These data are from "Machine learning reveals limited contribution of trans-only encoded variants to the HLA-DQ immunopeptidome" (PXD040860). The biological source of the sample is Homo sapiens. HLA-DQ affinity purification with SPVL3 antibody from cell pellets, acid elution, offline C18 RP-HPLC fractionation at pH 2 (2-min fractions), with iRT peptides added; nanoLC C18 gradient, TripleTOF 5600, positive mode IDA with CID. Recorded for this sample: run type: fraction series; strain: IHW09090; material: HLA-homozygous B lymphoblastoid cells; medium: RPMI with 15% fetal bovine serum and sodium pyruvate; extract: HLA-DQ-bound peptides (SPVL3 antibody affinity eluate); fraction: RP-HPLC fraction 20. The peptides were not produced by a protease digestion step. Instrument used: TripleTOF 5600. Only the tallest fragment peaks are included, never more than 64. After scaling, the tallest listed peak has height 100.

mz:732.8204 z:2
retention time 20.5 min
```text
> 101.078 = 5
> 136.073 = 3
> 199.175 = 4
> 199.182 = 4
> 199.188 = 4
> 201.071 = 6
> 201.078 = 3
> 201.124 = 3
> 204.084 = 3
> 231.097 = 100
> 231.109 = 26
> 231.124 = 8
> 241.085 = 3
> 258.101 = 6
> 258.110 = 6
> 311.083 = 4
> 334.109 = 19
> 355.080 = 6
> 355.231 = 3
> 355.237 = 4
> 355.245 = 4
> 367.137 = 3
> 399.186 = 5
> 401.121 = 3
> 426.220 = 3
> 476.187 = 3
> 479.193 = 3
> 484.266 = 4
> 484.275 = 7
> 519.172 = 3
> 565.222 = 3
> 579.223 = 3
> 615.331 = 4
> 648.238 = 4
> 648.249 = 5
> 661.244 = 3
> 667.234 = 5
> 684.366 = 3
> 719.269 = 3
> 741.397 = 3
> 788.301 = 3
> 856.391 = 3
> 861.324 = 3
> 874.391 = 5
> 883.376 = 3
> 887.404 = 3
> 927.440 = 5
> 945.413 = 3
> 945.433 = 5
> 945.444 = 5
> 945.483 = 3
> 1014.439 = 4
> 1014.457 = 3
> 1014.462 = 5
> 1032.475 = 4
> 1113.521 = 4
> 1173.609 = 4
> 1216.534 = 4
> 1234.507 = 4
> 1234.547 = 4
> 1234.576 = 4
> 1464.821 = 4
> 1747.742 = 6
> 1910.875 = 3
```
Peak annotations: y2 at 231.097; y3 at 334.109; b3 at 355.231; b4 at 484.275; b8 at 874.391; b9 at 945.433; b10 at 1032.475; b12 at 1234.547; b8-H2O at 856.391; b9-H2O at 927.440; b10-H2O at 1014.457; b11-H2O at 1113.521; b12-H2O at 1216.534; a2 at 199.182; internal-CP at 201.071; internal-QE at 258.110
Candidates, best first:
1. LIQEMSGDASVCPD (confident)
Theoretical neutral mass: 1463.6272 Da
Taxon: Homo sapiens
Measured neutral mass: 1463.626 Da